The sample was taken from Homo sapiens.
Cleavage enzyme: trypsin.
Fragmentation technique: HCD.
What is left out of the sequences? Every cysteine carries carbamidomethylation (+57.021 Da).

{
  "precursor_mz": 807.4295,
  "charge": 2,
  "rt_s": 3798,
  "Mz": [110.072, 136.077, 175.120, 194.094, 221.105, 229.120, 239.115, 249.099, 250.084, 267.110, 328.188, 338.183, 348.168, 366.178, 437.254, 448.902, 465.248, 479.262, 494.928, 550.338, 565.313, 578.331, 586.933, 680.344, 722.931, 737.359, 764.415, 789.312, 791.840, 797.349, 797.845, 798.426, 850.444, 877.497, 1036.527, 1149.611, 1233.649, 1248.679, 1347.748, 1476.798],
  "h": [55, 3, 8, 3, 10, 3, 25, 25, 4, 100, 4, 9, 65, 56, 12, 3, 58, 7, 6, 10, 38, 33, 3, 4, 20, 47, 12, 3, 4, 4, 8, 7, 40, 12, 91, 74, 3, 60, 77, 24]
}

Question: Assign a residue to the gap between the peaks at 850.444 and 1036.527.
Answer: Gap 186.083: tryptophan (W), residue mass 186.079.

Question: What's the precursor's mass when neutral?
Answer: A neutral mass of 1612.844 Da follows from (m/z − 1.00728) × 2.

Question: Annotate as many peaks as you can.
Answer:
* 110.072 = immonium H
* 136.077 = immonium Y
* 175.120 = y1
* 229.120 = EV internal
* 239.115 = a2
* 249.099 = b2-18
* 267.110 = b2
* 328.188 = EVV internal
* 338.183 = y2
* 348.168 = b3-18
* 366.178 = b3
* 437.254 = a4
* 465.248 = b4
* 550.338 = a5
* 565.313 = y4
* 578.331 = b5
* 680.344 = y5
* 737.359 = y6
* 764.415 = b6
* 798.426 = prec-18^2
* 850.444 = y7
* 877.497 = b7
* 1036.527 = y8
* 1149.611 = y9
* 1248.679 = y10
* 1347.748 = y11
* 1476.798 = y12

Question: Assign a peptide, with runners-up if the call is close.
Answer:
1. HEVVIWLGDLNYR [0.99]